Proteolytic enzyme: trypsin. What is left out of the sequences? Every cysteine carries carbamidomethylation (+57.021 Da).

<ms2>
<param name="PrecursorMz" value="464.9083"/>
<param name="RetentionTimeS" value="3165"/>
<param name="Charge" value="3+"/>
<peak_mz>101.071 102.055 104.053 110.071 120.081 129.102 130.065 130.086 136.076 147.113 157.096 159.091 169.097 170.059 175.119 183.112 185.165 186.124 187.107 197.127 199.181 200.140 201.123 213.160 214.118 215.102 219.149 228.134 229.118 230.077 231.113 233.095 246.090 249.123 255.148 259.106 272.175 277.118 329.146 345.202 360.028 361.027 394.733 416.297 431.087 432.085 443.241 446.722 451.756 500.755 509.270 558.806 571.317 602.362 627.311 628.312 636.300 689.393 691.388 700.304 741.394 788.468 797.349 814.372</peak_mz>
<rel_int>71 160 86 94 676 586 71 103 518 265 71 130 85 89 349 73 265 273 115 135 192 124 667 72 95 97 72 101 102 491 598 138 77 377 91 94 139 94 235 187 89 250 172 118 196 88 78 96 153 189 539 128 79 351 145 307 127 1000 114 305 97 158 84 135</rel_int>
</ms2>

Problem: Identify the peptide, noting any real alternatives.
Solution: EFVDNVSGEIKR
Match probability: 99%

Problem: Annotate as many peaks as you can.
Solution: 689.393 = y6, 120.081 = F immonium, 509.270 = y9++, 249.123 = a2, 602.362 = y5, 175.119 = y1, 329.146 = internal-VDN, 500.755 = y9-NH3++, 345.202 = y6++, 394.733 = y7++, 102.055 = a1, 788.468 = y7, 451.756 = y8++, 558.806 = y10++, 200.140 = y3-NH3++, 416.297 = y3, 277.118 = b2, 259.106 = b2-H2O, 443.241 = y8-NH3++

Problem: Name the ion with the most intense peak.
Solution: m/z 689.393 is y6: the last 6 residues (SGEIKR), charge 1+.